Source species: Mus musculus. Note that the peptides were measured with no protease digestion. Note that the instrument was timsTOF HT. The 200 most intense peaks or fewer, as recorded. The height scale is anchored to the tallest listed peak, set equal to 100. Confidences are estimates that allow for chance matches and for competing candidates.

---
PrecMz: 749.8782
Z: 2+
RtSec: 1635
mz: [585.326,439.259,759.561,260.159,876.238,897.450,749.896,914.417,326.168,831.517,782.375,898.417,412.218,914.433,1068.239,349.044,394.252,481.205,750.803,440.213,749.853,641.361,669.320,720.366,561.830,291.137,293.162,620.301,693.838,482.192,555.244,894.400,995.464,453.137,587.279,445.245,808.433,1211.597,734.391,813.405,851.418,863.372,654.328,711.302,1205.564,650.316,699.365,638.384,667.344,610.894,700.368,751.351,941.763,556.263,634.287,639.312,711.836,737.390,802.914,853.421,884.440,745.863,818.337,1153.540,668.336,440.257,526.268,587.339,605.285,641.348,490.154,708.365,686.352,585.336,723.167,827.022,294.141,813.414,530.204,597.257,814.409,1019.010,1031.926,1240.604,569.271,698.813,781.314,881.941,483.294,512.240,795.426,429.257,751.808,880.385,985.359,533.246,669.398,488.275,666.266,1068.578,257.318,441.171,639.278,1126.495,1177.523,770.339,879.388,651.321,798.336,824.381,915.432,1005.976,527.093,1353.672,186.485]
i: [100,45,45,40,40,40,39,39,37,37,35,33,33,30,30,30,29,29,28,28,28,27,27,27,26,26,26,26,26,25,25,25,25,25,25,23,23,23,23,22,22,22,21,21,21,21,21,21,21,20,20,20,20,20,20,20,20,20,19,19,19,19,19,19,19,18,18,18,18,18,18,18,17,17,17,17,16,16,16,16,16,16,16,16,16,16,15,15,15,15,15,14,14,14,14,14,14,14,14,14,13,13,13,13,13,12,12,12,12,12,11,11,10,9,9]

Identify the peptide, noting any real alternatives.
NTLSNGVNNPDLLQ [99%]

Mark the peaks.
260.159  y2
488.275  y4
512.240  b5-18
569.271  b6-18
585.326  y5
587.279  b6
668.336  b7-18
669.320  b7-17
686.352  b7
699.365  y6
782.375  b8-18
813.414  y7
914.433  b9
915.432  b9 isotope
1126.495  b11
1153.540  y11-17

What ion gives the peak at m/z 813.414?
The peak at m/z 813.414 belongs to y7, i.e. the last 7 residues (NNPDLLQ), charge 1+.

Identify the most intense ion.
The peak at m/z 585.326 is assigned to y5, which represents the last 5 residues (PDLLQ), charge 1+.